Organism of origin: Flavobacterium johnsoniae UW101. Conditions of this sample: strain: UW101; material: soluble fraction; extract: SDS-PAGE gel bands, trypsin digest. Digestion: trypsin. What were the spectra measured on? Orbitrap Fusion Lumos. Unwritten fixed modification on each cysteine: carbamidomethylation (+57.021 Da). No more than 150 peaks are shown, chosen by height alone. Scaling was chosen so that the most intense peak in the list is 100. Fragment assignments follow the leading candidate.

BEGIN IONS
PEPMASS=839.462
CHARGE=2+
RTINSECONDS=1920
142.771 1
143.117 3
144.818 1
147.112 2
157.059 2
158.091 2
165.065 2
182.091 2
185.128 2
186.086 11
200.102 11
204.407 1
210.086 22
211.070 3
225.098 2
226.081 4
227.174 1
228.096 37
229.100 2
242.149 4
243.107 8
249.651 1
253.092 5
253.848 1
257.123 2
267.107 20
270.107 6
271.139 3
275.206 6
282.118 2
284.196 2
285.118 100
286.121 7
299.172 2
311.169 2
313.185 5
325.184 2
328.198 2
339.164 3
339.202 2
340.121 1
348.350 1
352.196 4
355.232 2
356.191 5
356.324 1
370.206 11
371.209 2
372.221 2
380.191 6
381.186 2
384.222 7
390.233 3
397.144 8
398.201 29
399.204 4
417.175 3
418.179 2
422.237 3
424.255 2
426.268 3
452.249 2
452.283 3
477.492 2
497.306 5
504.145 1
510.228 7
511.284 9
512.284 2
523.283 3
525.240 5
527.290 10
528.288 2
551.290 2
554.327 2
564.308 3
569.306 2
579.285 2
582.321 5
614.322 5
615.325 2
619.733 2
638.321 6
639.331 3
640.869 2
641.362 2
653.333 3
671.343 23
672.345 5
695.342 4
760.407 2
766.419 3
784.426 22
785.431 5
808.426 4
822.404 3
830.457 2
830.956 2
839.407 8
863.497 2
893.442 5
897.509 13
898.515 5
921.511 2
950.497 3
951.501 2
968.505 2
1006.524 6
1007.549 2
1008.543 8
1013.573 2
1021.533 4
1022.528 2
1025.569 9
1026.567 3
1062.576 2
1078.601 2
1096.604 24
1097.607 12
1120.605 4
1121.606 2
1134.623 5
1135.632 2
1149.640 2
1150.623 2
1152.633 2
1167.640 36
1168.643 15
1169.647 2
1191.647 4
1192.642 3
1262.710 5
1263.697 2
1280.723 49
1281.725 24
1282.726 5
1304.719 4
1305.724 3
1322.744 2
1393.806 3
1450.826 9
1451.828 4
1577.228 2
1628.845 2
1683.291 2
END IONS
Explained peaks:
147.112 → y1
275.206 → y2
390.233 → y3
527.290 → y4
614.322 → y5
671.343 → y6
784.426 → y7
897.509 → y8
1025.569 → y9
1096.604 → y10
1167.640 → y11
1280.723 → y12
640.869 → y12^2
1393.806 → y13
1450.826 → y14
157.059 → b1
228.096 → b2
285.118 → b3
398.201 → b4
511.284 → b5
582.321 → b6
372.221 → y3-18
653.333 → y6-18
1007.549 → y9-18
1008.543 → y9-17
1078.601 → y10-18
1149.640 → y11-18
1150.623 → y11-17
1262.710 → y12-18
1263.697 → y12-17
210.086 → b2-18
211.070 → b2-17
267.107 → b3-18
380.191 → b4-18
564.308 → b6-18
200.102 → a2
257.123 → a3
370.206 → a4
554.327 → a6
830.457 → precursor-18^2
185.128 → LA internal
225.098 → SH internal
227.174 → IL internal
242.149 → QI internal
253.092 → HD internal
271.139 → AAQ internal
282.118 → GSH internal
284.196 → GIL internal
313.185 → AQI internal
340.121 → SHD internal
355.232 → QII internal
381.186 → HDK internal
384.222 → LAAQ internal
397.144 → GSHD internal
426.268 → AQII internal
229.100 → b2 M+1
286.121 → b3 M+1
371.209 → a4 M+1
399.204 → b4 M+1
512.284 → b5 M+1
615.325 → y5 M+1
672.345 → y6 M+1
785.431 → y7 M+1
830.956 → precursor-18^2 M+1
898.515 → y8 M+1
1026.567 → y9 M+1
1097.607 → y10 M+1
1168.643 → y11 M+1
1169.647 → y11 M+2
1281.725 → y12 M+1
1282.726 → y12 M+2
1451.828 → y14 M+1
Peptide matches:
1. (ac)-NAGILAAQIIGSHDKK, good, 85%
2. something else, speculative, 15%
Modified residues: acetylation on the N-terminus
Theoretical neutral mass: 1676.9210 Da
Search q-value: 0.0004
Source protein: N5-carboxyaminoimidazole ribonucleotide mutase (purE, A5FMW3)
Measured neutral mass: 1676.909 Da